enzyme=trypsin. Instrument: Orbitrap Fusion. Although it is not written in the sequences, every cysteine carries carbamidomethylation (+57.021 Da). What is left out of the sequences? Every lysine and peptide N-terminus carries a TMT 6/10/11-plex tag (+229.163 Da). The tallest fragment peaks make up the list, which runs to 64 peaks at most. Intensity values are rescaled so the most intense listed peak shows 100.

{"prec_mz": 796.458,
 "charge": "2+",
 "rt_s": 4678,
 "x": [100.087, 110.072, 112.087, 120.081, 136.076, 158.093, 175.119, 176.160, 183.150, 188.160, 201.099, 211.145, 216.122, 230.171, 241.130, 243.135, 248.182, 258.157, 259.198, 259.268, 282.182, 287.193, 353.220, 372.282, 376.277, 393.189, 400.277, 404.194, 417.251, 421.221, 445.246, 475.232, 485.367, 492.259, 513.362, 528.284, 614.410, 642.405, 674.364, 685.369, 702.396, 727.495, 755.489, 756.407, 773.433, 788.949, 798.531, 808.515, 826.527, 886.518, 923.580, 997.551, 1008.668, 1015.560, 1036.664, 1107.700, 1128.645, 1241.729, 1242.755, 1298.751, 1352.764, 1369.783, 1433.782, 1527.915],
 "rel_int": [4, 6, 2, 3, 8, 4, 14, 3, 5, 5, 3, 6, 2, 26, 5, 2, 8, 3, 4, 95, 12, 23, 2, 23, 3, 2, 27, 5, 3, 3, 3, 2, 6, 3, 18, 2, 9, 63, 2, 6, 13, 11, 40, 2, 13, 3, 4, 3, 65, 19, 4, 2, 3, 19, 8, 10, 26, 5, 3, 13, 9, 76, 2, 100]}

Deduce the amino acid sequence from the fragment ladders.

Precursor neutral mass is 1590.901 Da (m/z 796.458, charge state 2+).

b series (read from the N-terminus; start 1.007, a proton):
b1 287.193: +286.186 = G with the terminal +229.16
b2 400.277: +113.084 = L/I
b3 513.362: +113.085 = L/I
b4 642.405: +129.043 = E
b5 755.489: +113.084 = L/I
b6 826.527: +71.038 = A
b7 923.580: +97.053 = P
b8 1036.664: +113.084 = L/I
b9 1107.700: +71.036 = A
From the last b ion to the whole peptide (MH+, less water): 466.20 = an unassigned stretch

So far the sequence reads GLLELAPLA<466.20>, with masses in place of the unread parts. Each L may be isoleucine.

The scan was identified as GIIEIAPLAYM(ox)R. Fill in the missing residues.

The gap of 466.20 is YM(ox)R, calculated 466.200.
Its calculated mass is 1590.901 Da, and the precursor gives 1590.901.

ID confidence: 99%
Peak assignments:
  112.087 immonium R-NH3
  136.076 immonium Y
  158.093 y1-NH3
  175.119 y1
  230.171 cleaved tag
  258.157 y2-CH4SO
  259.198 a1
  282.182 int. IAP
  287.193 b1
  353.220 int. APLA
  372.282 a2
  400.277 b2
  421.221 y3-CH4SO
  445.246 int. PLAY
  485.367 a3
  492.259 y4-CH4SO
  513.362 b3
  614.410 a4
  642.405 b4
  702.396 y6-CH4SO
  727.495 a5
  755.489 b5
  773.433 y7-CH4SO
  798.531 a6
  808.515 b6-H2O
  826.527 b6
  886.518 y8-CH4SO
  923.580 b7
  1008.668 a8
  1015.560 y9-CH4SO
  1036.664 b8
  1107.700 b9
  1128.645 y10-CH4SO
  1241.729 y11-CH4SO